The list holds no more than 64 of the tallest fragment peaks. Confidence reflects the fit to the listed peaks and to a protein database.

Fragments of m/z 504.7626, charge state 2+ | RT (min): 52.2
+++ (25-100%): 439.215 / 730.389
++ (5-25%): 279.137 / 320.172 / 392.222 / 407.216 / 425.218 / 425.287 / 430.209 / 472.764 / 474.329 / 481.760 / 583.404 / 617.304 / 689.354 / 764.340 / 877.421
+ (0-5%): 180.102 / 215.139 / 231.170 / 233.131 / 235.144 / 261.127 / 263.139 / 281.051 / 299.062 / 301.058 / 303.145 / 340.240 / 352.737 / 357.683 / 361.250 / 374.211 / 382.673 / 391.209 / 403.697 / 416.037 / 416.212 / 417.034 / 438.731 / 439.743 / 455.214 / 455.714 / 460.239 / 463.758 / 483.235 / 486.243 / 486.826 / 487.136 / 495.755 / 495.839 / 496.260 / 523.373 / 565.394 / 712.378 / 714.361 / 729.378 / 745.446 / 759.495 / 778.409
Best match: YRAPEIM[Oxidation]L
P(correct): 0.80
Next best: YRAPELM[Oxidation]L 0.20
I/L variants: identical fragment masses.
Interpreted peaks (best match):
439.215,b7^2+
730.389,b6
472.764,parent-CH4SO^2+
279.137,y2
877.421,b7
617.304,b5
689.354,y6
392.222,y3
320.172,b2
430.209,b7-H2O^2+
391.209,b3
261.127,y2-H2O
303.145,b2-NH3
215.139,y2-CH4SO
712.378,b6-H2O
495.755,parent-H2O^2+
374.211,y3-H2O

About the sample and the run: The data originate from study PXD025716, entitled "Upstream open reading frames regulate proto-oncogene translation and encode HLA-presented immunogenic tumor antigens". The sample comes from Homo sapiens. Recorded for this sample: material: CD34-enriched hematopoietic progenitor cells from mobilized blood; clinical group: benign (no hematological malignancy); extract: HLA class I peptides (W6/32 immunoaffinity); method: nano-LC-MS/MS, Orbitrap Fusion Lumos, CID, positive. The analysis was done without digesting the sample with a protease. Acquired with CID fragmentation.